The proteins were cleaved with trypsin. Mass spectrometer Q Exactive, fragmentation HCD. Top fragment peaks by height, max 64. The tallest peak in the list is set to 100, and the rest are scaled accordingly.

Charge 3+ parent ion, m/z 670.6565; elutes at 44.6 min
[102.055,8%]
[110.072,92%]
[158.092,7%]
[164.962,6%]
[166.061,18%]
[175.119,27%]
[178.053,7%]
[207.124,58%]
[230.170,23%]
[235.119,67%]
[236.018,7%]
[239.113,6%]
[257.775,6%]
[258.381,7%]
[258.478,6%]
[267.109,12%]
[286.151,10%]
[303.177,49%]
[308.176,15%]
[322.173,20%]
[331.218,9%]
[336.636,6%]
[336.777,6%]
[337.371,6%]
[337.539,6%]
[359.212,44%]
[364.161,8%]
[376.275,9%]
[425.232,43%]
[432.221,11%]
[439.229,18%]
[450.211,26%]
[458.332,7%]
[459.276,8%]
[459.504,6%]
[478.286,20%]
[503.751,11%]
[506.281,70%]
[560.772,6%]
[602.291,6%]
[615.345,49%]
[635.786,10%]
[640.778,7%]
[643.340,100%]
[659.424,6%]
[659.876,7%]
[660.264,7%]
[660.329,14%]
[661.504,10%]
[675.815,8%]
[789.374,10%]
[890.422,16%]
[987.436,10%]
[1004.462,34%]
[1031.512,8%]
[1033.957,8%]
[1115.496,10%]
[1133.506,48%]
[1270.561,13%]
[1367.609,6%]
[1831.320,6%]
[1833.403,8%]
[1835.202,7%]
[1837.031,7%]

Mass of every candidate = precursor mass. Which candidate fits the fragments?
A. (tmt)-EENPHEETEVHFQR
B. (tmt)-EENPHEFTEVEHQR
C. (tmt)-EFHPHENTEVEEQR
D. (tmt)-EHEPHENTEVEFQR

Best fit: C
b and y ions matched in the spectrum: 4 for A, 4 for B, 19 for C and 4 for D.

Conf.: almost certain
Peak annotations: y1+ = 175.119, y2+ = 303.177, y3+ = 432.221, y5+ = 660.329, y6+ = 789.374, y7+ = 890.422, y8+ = 1004.462, y9+ = 1133.506, y10+ = 1270.561, y10++ = 635.786, y11+ = 1367.609, b1+ = 359.212, b2+ = 506.281, b3+ = 643.340, b3++ = 322.173, b5++ = 439.229, b6++ = 503.751, b7++ = 560.772, b9++ = 675.815, y1-NH3+ = 158.092, y2-NH3+ = 286.151, y8-NH3+ = 987.436, y9-H2O+ = 1115.496, b8-H2O++ = 602.291, a1+ = 331.218, a2+ = 478.286, a3+ = 615.345, internal HP-CO = 207.124, internal HP = 235.119, internal HE-CO = 239.113, internal HE = 267.109, internal PHE = 364.161, imm E = 102.055, imm H = 110.072, intact tag = 230.170